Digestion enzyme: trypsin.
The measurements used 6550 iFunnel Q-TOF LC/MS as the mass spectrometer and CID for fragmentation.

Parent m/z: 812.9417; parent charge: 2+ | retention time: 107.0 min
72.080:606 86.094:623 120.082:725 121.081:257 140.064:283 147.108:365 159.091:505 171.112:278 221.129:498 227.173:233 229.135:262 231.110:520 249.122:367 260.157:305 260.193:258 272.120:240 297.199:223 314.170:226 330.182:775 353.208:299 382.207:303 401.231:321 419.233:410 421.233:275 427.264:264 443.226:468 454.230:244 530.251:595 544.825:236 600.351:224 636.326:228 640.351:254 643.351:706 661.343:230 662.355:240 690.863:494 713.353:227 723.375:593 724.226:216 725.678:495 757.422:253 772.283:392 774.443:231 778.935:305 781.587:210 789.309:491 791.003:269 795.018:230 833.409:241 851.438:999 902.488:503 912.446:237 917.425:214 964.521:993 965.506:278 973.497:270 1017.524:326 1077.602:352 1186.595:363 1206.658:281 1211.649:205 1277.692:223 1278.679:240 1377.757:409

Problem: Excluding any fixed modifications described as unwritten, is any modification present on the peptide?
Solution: None to report.

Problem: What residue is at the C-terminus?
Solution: K, lysine.

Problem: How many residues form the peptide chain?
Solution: Its length is 14 residues.

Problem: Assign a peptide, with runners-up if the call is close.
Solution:
  FTVAELIQGGYWLK | firm

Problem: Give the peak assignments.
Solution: 72.080: V immonium; 86.094: L/I immonium; 120.082: F immonium; 159.091: W immonium; 171.112: internal-VA; 221.129: a2; 227.173: internal-LI; 231.110: b2-H2O; 249.122: b2; 260.193: y2; 314.170: internal-AEL; 330.182: b3-H2O; 419.233: b4; 530.251: b5-H2O; 643.351: b6-H2O; 661.343: b6; 723.375: y6; 774.443: b7; 851.438: y7; 902.488: b8; 964.521: y8; 1077.602: y9; 1206.658: y10; 1277.692: y11